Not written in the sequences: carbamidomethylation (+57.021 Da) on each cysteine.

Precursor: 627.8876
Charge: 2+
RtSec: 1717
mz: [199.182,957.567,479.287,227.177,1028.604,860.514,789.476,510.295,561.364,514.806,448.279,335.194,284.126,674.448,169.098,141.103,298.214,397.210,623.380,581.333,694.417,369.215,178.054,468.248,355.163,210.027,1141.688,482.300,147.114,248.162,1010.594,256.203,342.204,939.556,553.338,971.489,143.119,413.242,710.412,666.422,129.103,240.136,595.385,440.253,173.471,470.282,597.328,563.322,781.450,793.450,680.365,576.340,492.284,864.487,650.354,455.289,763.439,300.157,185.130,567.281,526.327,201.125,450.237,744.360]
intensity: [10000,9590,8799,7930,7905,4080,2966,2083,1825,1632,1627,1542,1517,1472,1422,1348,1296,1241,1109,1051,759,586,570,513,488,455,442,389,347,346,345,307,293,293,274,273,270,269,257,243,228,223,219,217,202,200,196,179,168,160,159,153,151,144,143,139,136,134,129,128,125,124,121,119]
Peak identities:
  147.114 y1
  248.162 y2
  335.194 y3
  448.279 y4
  561.364 y5
  674.448 y6
  789.476 y7
  860.514 y8
  957.567 y9
  479.287 y9++
  1028.604 y10
  514.806 y10++
  1141.688 y11
  227.177 b2
  298.214 b3
  581.333 b6
  694.417 b7
  129.103 y1-H2O
  939.556 y9-H2O
  470.282 y9-H2O++
  1010.594 y10-H2O
  563.322 b6-H2O
  199.182 a2
  553.338 a6
  666.422 a7
  141.103 internal-AP-CO
  169.098 internal-AP
  185.130 internal-IA
  201.125 internal-IS
  240.136 internal-APA
  284.126 internal-PAD
  300.157 internal-ADI
  342.204 internal-DIL
  355.163 internal-APAD
  397.210 internal-PADI
  413.242 internal-ADIL
  455.289 internal-DILI
  510.295 internal-PADIL
  623.380 internal-PADILI
Rank 1: LIAPADILISTK
Confidence: 99%
Formula: C58H103N13O17 | Precursor mass error: +0.9 ppm | Bond coverage: 11 of 11 | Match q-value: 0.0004 | Source protein: DNA-directed RNA polymerase subunit beta (rpoB, Q1Q128) | Position in protein: 547-558 | Organism: Kuenenia stuttgartiensis | Neutral mass: 1253.761 Da

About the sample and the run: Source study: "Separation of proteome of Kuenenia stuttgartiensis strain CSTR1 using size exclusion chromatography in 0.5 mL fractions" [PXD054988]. Organism of origin: Candidatus Kuenenia stuttgartensis. Conditions of this sample: run type: fraction series; strain: CSTR1; material: cell extract; extract: size exclusion fraction F4 (0.5 mL); fraction: F4. Digestion of the proteins employed trypsin. Acquisition: HCD on Orbitrap Fusion.